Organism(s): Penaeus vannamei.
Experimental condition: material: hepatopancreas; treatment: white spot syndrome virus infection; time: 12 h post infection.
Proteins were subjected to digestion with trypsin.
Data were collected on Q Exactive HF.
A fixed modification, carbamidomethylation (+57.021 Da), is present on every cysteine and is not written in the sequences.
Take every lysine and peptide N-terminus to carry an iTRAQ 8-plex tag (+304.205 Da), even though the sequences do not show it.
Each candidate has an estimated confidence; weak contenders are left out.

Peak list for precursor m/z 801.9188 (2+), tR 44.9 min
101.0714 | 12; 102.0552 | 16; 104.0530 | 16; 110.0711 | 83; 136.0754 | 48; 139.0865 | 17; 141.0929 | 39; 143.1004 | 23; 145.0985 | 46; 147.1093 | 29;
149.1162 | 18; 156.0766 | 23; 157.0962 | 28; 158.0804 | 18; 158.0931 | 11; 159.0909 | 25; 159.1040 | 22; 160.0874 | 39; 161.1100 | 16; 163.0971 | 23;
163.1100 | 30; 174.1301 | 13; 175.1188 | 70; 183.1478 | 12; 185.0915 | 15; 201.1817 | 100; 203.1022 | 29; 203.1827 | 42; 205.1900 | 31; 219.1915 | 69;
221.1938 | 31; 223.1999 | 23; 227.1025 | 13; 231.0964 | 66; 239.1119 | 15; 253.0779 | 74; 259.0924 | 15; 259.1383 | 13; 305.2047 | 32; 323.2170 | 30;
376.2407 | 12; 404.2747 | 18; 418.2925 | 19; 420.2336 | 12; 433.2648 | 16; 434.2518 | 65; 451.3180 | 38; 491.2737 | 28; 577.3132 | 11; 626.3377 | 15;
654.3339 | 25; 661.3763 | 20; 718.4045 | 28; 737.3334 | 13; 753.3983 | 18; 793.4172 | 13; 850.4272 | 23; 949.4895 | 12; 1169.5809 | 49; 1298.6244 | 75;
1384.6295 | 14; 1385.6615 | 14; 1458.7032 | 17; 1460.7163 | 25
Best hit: EGYVICGIMTR
Chance of being right: 99%
Theoretical neutral mass: 1601.8212 Da; Mass error: +1.1 ppm; Bond coverage: 7 of 10; Protein match: Putative vitelline membrane outer layer protein 1-like isoform X2 (C7M84_019194, A0A423SFH7); Protein positions: 139-149; Taxon: Penaeus vannamei; Neutral mass: 1601.823 Da; Residues whose order the peaks leave open: G7-T10
Annotation:
y1 +R	175.1188
y5	577.3132
y6 +C	737.3334
y7 +I	850.4272
y8 +V	949.4895
y10 +GY	1169.5809
b1 +E	434.2518
b2 +G	491.2737
b3 +Y	654.3339
b4 +V	753.3983
y1-NH3	158.0931
y2-NH3	259.1383
a3	626.3377
precursor-NH3++	793.4172
Imm-E	102.0552
Imm-M	104.0530
Imm-Y	136.0754